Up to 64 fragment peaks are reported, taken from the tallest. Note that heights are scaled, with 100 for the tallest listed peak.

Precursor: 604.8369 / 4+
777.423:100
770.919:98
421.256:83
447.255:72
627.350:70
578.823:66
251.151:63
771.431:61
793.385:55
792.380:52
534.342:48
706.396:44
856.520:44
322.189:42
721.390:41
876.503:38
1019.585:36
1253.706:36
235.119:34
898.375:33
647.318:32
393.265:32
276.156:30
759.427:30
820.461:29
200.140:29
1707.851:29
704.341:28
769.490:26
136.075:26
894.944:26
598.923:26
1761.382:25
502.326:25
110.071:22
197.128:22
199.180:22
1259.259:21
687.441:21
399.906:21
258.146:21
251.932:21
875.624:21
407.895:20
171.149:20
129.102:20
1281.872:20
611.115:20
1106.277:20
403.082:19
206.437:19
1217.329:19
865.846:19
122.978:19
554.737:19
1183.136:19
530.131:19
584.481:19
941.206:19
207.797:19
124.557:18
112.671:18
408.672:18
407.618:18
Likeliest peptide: HLAVLN(deam)GAVVSTPHYSPGLLIEK (prob. 99%)
Theoretical neutral mass: 2415.3162 Da | Precursor error: +0.9 ppm | Matched intensity: 53% | Cleavages seen: 15 of 22 | From protein: Mucin-2 (MUC2, Q02817) | Position in protein: 108-130 | Observed mass: 2415.318 Da | Residues whose order the peaks leave open: H1-L2, N6-G7, S11-T12, P17-L19, E22-K23
Fragment ions: y2 276.156; y4 502.326; y7 769.490; y8 856.520; y9 1019.585; y10^2 578.823; y11 1253.706; y11^2 627.350; y13^2 721.390; y14^2 770.919; y15^2 820.461; b2 251.151; b3 322.189; b4 421.256; b5 534.342; b7 706.396; b8 777.423; b9 876.503; y1-H2O 129.102; y2-H2O 258.146; b8-H2O 759.427; a4 393.265; int. PH 235.119; imm. H 110.071; imm. Y 136.075

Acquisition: The sample is from Homo sapiens. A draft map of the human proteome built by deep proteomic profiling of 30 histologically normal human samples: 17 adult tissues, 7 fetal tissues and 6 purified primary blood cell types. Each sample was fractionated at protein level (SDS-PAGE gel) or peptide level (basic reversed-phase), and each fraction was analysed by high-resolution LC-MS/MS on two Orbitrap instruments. Sample conditions: clinical group: histologically normal; time: adult; material: rectum; extract: SDS-PAGE gel protein fractionation; method: gel fractionation, LTQ Orbitrap Elite; fraction: 05. Digestion: trypsin. The method of fragmentation was HCD.